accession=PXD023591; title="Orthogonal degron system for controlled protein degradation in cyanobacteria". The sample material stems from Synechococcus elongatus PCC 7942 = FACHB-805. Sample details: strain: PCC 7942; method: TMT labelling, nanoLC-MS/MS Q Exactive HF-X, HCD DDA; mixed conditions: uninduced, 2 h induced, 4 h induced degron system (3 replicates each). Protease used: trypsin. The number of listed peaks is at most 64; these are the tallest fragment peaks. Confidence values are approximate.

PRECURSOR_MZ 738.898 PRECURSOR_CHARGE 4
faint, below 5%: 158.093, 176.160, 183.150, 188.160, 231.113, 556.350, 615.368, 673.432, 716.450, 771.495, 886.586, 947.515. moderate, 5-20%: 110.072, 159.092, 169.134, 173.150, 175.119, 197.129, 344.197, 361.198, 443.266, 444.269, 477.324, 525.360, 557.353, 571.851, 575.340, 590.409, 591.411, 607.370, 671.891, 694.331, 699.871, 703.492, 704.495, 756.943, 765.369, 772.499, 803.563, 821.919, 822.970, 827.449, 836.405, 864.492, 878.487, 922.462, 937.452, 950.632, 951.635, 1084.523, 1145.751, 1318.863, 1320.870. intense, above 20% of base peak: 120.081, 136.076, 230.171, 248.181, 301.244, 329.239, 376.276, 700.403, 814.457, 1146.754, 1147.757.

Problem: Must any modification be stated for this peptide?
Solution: Yes, namely a TMT 6/10/11-plex tag on the N-terminus and a TMT 6/10/11-plex tag on K2.

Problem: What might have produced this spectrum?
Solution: {"[+229.1629]-VK[+229.1629]QQAEAEGLDQIFTAAGFEWR": 0.99}

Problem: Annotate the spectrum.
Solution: 175.119: y1, 361.198: y2, 694.331: y5, 765.369: y6, 836.405: y7, 937.452: y8, 1084.523: y9, 329.239: b1, 571.851: b6^2, 607.370: b7^2, 671.891: b8^2, 700.403: b9^2, 756.943: b10^2, 814.457: b11^2, 878.487: b12^2, 158.093: y1-NH3, 301.244: a1, 120.081: immonium F, 159.092: immonium W, 230.171: whole tag
Likely also present: [+229.1629]-VPVFVILTK[+229.1629], 2+, precursor 737.50. Ions: 376.276: y1, 477.324: y2, 525.360: b3, 590.409: y3, 703.492: y4, 771.495: b5, 1145.751: y8